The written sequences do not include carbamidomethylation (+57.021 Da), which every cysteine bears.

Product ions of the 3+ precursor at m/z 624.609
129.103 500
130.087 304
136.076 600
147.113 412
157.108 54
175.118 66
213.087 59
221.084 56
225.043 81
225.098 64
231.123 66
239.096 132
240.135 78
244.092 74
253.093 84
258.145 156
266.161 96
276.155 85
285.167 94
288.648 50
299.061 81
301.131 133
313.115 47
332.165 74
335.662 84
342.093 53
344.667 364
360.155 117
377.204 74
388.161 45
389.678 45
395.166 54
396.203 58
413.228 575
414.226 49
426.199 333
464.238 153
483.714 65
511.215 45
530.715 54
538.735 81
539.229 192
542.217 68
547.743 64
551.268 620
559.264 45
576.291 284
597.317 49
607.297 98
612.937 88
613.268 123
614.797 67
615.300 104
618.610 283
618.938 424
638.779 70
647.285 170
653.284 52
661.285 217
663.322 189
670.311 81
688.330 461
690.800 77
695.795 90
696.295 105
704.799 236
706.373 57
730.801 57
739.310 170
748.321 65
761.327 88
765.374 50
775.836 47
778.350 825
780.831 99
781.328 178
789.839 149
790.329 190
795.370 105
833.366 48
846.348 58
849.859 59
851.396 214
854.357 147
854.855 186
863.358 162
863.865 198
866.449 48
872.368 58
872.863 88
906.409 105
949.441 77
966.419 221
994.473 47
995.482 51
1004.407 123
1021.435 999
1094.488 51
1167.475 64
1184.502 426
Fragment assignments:
* 147.113 = y1
* 276.155 = y2
* 377.204 = y3
* 464.238 = y4
* 551.268 = y5
* 688.330 = y6
* 344.667 = y6^2
* 851.396 = y7
* 426.199 = y7^2
* 966.419 = y8
* 483.714 = y8^2
* 1094.488 = y9
* 547.743 = y9^2
* 285.167 = b2
* 413.228 = b3
* 576.291 = b4
* 288.648 = b4^2
* 663.322 = b5
* 332.165 = b5^2
* 778.350 = b6
* 389.678 = b6^2
* 906.409 = b7
* 1021.435 = b8
* 511.215 = b8^2
* 1184.502 = b9
* 661.285 = b10^2
* 704.799 = b11^2
* 748.321 = b12^2
* 863.358 = b14^2
* 129.103 = y1-H2O
* 130.087 = y1-NH3
* 258.145 = y2-H2O
* 670.311 = y6-H2O
* 335.662 = y6-H2O^2
* 538.735 = y9-H2O^2
* 539.229 = y9-NH3^2
* 849.859 = y14-NH3^2
* 396.203 = b3-NH3
* 559.264 = b4-NH3
* 761.327 = b6-NH3
* 1004.407 = b8-NH3
* 1167.475 = b9-NH3
* 695.795 = b11-H2O^2
* 739.310 = b12-H2O^2
* 789.839 = b13-H2O^2
* 790.329 = b13-NH3^2
* 854.357 = b14-H2O^2
* 854.855 = b14-NH3^2
* 618.610 = p-H2O^3
* 618.938 = p-NH3^3
* 225.098 = internal-HS
* 244.092 = internal-DQ
* 301.131 = internal-YH
* 388.161 = internal-YHS
* 136.076 = Y immonium
* 696.295 = b11-H2O^2 M+1
* 863.865 = b14^2 M+1
Peptide: RQQYSDQDYHSSTEK
Estimated probability: 0.99
Explained intensity: 79%; Bond coverage: 13 of 14; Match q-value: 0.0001; Organism: Mus musculus; Stretches of unproven order: R1-Q2

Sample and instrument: The material is from Mus musculus. Streptavidin bead pull-down of biotinylated proteins from TurboID-MFN2 expressing cells; LC-MS/MS on Q Exactive. Proteolytic enzyme: trypsin. Mass spectrometer Q Exactive, fragmentation HCD.